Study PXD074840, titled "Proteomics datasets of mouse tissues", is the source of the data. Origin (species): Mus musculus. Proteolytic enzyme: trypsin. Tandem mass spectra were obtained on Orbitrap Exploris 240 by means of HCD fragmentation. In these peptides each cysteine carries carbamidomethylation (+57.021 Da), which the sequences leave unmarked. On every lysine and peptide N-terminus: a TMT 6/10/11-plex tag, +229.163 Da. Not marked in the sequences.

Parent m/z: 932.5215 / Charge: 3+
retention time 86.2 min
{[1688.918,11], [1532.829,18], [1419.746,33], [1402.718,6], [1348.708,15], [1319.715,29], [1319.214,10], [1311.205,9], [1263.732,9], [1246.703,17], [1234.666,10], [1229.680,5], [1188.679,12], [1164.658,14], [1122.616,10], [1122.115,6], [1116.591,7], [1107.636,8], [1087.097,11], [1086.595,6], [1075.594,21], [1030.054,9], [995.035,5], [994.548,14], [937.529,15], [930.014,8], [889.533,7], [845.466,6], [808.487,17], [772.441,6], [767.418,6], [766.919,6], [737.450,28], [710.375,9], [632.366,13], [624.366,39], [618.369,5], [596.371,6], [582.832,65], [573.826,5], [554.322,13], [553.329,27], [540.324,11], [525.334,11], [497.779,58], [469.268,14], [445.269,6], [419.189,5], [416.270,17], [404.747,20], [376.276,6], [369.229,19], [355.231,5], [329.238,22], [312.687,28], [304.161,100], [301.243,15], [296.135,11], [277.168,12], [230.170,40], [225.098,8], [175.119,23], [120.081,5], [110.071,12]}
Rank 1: VSHALAEGLGVIACIGEKLDER
Assignment confidence: high, 99%
Formula: C116[13C]8H209N31[15N]2O37S
Backbone bonds with an ion: 19 of 21
Protein: Triosephosphate isomerase (Tpi1, P17751)
Location: 114-135
Peak identities:
{[1688.918,11] [y13], [1532.829,18] [y11], [1419.746,33] [y10], [1402.718,6] [y10-NH3], [1348.708,15] [y9], [1319.715,29] [unknown], [1319.214,10] [unknown], [1311.205,9] [unknown], [1263.732,9] [b11], [1246.703,17] [b20 2+], [1234.666,10] [unknown], [1229.680,5] [unknown], [1188.679,12] [y8], [1164.658,14] [b10], [1122.616,10] [y19 2+ iso1], [1122.115,6] [y19 2+], [1116.591,7] [unknown], [1107.636,8] [b9], [1087.097,11] [y18 2+ iso1], [1086.595,6] [y18 2+], [1075.594,21] [y7], [1030.054,9] [y17 2+], [995.035,5] [unknown], [994.548,14] [b8], [937.529,15] [b7], [930.014,8] [y15 2+], [889.533,7] [y5], [845.466,6] [unknown], [808.487,17] [b6], [772.441,6] [unknown], [767.418,6] [y11 2+ iso1], [766.919,6] [y11 2+], [737.450,28] [b5], [710.375,9] [y10 2+], [632.366,13] [b11 2+], [624.366,39] [b4], [618.369,5] [unknown], [596.371,6] [a4], [582.832,65] [b10 2+], [573.826,5] [b10-H2O 2+], [554.322,13] [b9 2+], [553.329,27] [b3], [540.324,11] [unknown], [525.334,11] [a3], [497.779,58] [b8 2+], [469.268,14] [b7 2+], [445.269,6] [y5 2+], [419.189,5] [y3], [416.270,17] [b2], [404.747,20] [b6 2+], [376.276,6] [unknown], [369.229,19] [b5 2+], [355.231,5] [unknown], [329.238,22] [b1], [312.687,28] [b4 2+], [304.161,100] [y2], [301.243,15] [a1], [296.135,11] [internal SHA], [277.168,12] [b3 2+], [230.170,40] [intact tag], [225.098,8] [internal SH], [175.119,23] [y1], [120.081,5] [unknown], [110.071,12] [imm H]}